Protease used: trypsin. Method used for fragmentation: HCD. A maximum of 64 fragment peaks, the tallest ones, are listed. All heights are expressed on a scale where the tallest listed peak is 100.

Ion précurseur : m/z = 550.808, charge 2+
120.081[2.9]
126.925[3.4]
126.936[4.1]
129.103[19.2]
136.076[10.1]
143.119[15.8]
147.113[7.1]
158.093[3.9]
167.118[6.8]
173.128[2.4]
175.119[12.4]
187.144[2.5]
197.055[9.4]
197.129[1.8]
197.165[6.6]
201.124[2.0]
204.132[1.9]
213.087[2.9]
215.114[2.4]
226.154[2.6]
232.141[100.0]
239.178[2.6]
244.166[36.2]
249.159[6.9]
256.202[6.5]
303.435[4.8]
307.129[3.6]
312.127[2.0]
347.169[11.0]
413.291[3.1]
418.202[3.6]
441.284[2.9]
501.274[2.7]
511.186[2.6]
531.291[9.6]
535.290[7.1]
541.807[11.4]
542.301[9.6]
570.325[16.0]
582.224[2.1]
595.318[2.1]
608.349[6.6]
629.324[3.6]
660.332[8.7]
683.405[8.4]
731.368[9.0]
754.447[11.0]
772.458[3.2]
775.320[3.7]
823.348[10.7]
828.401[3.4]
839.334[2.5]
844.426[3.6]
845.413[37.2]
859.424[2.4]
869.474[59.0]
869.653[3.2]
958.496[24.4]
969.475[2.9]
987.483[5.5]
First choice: QLQVTLADGR - weak, 50%
Neutral mass: 1099.601 Da
Fragment ions: 232.141 is y2, 869.474 is b8, 570.325 is b5, 175.119 is y1, 541.807 is precursor-H2O++, 347.169 is y3, 754.447 is b7, 531.291 is y5, 683.405 is b6, 158.093 is y1-NH3, 418.202 is y4, 173.128 is internal VT-CO, 215.114 is y2-NH3, 201.124 is internal VT